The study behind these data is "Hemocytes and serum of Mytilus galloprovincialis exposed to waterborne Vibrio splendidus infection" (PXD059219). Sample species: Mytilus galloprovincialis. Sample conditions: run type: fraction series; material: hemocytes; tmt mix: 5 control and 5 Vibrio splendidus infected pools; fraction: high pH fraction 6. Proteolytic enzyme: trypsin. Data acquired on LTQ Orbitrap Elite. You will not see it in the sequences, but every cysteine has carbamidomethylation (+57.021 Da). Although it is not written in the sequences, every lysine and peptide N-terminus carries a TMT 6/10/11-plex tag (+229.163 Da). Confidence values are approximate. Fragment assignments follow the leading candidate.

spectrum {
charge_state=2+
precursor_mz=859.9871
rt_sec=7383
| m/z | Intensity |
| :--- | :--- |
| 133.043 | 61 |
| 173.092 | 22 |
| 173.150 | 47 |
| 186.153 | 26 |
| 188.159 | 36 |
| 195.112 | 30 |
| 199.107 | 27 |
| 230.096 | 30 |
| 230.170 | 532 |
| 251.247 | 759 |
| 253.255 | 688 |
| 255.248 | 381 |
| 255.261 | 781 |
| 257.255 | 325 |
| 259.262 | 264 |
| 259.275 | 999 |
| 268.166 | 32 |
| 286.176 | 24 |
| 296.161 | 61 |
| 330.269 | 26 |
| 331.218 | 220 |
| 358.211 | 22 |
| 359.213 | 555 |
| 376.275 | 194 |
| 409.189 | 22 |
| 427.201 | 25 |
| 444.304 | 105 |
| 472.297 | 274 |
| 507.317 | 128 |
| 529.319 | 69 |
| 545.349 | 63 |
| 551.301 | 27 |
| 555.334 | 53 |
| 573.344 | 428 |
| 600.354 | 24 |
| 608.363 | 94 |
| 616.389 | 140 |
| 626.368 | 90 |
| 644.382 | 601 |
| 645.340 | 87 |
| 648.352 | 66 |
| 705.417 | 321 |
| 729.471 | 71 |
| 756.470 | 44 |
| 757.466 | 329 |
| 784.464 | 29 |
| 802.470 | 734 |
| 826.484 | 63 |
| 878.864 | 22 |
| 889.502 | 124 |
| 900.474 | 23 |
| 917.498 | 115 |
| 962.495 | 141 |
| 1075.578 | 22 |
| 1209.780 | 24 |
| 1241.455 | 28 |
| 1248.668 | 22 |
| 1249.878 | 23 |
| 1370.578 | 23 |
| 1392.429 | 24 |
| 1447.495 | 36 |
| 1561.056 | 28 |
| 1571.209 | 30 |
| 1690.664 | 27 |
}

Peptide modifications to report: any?
Negative.

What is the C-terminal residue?
Lysine [K].

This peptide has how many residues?
11 residues.

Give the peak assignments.
* 133.04 = imm(C(cam))
* 173.09 = internal-TA
* 195.11 = internal-PP
* 199.11 = internal-PT
* 230.17 = whole tag
* 268.17 = internal-ITA-H2O
* 286.18 = internal-ITA
* 296.16 = internal-PPT
* 331.22 = a1
* 359.21 = b1
* 376.28 = y1
* 427.20 = internal-PPTM
* 444.30 = a2
* 472.30 = b2
* 507.32 = y2
* 545.35 = a3
* 555.33 = b3-H2O
* 573.34 = b3
* 608.36 = y3
* 616.39 = a4
* 626.37 = b4-H2O
* 644.38 = b4
* 705.42 = y4
* 729.47 = a5
* 757.47 = b5
* 784.46 = y5-H2O
* 802.47 = y5
* 889.50 = a6
* 917.50 = b6
* 962.50 = y6
* 1075.58 = y7

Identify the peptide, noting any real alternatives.
EITALCPPTMK (prob. 0.99)